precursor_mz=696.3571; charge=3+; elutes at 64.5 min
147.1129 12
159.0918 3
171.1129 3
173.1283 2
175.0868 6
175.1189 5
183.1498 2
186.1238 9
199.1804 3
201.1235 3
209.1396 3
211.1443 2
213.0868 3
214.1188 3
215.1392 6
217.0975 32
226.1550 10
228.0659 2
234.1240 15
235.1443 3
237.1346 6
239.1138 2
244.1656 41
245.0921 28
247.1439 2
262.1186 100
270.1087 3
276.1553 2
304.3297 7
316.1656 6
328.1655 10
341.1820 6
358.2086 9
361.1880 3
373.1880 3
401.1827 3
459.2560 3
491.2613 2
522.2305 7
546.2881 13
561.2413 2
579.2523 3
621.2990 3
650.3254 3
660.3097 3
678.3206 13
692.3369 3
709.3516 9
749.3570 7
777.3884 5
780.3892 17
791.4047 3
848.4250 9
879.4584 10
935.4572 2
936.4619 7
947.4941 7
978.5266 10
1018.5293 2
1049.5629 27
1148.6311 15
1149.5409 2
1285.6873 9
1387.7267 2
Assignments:
ion	m/z
y1	147.11
y2	244.17
y3	358.21
y4	459.26
y5	546.29
y6	709.35
y7	780.39
y8	879.46
y9	978.53
y10	1049.56
y11	1148.63
y12	1285.69
b2	262.12
b3	361.19
y2-H2O	226.16
y3-NH3	341.18
b2-NH3	245.09
b4-NH3	401.18
a2	234.12
int VA	171.11
int NV-CO	186.12
int HV-CO	209.14
int PD	213.09
int NV	214.12
int HV	237.13
int TH	239.11
int GPD	270.11
int PDATH	522.23
int PDATHV	621.30
Best match: FNVGPDATHVAVVAYSTNPK, confident, 99%
Modified residues: none
Chemical formula: C94H143N25O29
Calculated mass: 2086.0484 Da
Matched intensity: 69%

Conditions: Protein cleavage by trypsin. Acquired on Q Exactive.